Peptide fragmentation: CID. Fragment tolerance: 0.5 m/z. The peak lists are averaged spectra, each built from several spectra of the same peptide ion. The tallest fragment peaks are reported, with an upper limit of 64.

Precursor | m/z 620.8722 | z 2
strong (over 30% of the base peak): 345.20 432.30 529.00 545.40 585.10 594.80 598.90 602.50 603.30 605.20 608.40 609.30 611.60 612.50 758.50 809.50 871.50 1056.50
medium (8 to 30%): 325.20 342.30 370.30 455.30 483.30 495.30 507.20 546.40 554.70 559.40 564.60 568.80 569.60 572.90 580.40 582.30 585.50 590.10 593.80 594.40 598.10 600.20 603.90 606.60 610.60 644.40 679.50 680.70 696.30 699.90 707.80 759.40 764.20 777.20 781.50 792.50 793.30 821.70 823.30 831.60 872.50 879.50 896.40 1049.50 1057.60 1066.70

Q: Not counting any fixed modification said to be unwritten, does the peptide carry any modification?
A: Nope.

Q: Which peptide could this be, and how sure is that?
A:
* IAGGALNVLSGLR: 99%

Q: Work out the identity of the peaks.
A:
mz,ion
758.50,y7
545.40,y5
611.60,precursor-H2O²⁺
432.30,y4
871.50,y8
1056.50,y11
345.20,y3
809.50,b9
529.00,y11²⁺
1066.70,b12
644.40,y6
792.50,b9-NH3
483.30,b6
872.50,y8+i
759.40,y7+i
580.40,b7-NH3
370.30,b5
1057.60,y11+i
546.40,y5+i
879.50,b10-NH3
342.30,a5

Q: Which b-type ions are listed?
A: b5, b6, b9 and b12.

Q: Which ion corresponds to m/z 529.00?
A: The signal at m/z 529.00 is annotated y11²⁺: the last 11 residues (GGALNVLSGLR), charge 2+.

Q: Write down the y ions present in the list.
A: y3, y4, y5, y6, y7, y8 and y11.